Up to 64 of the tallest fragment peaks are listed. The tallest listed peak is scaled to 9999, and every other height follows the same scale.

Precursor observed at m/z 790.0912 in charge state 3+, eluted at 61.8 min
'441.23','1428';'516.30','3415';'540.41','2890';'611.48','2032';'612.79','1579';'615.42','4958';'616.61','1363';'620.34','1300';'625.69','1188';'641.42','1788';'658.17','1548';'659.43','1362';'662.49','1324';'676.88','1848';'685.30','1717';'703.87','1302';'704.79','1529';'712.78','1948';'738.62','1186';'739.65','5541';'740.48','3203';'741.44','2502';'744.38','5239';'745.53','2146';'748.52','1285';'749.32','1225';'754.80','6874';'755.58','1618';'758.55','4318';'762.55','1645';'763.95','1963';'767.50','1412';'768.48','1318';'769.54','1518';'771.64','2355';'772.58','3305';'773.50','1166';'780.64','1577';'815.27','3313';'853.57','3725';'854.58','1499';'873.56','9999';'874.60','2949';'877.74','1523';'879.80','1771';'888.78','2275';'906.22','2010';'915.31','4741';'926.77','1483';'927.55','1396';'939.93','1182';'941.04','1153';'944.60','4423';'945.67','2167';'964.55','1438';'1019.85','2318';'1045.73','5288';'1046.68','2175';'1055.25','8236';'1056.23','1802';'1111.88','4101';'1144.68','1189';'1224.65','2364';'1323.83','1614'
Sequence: LVDLVAELNQEVTAEEVNAALK (prob. 99%)
Calculated monoisotopic mass: 2367.2533 Da | Intensity explained: 63% | Peptide ends: one end was not made by the enzyme | Residues whose order the peaks leave open: L1-L4, N9-E11, N18-A19
Fragment ions: 516.30 = y5, 615.42 = y6, 744.38 = y7, 873.56 = y8, 944.60 = y9, 1045.73 = y10, 1144.68 = y11, 758.55 = y14^2, 815.27 = y15^2, 879.80 = y16^2, 915.31 = y17^2, 964.55 = y18^2, 441.23 = b4, 540.41 = b5, 611.48 = b6, 853.57 = b8, 1224.65 = b11, 612.79 = b11^2, 1323.83 = b12, 662.49 = b12^2, 748.52 = b14^2, 877.74 = b16^2, 1019.85 = b19^2, 1055.25 = b20^2, 1111.88 = b21^2, 739.65 = b14-H2O^2, 616.61 = y6 13C, 745.53 = y7 13C, 854.58 = b8 13C, 874.60 = y8 13C, 945.67 = y9 13C, 1046.68 = y10 13C

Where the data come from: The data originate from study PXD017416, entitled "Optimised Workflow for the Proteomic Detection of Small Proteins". Organism(s): Bacillus subtilis subsp. subtilis str. 168. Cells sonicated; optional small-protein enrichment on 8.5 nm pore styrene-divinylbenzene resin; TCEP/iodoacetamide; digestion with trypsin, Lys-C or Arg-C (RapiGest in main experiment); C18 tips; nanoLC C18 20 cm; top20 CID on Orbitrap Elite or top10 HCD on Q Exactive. The protease used was trypsin. Fragmentation technique: CID. Fragment masses are of low resolution, good to about 0.5 m/z.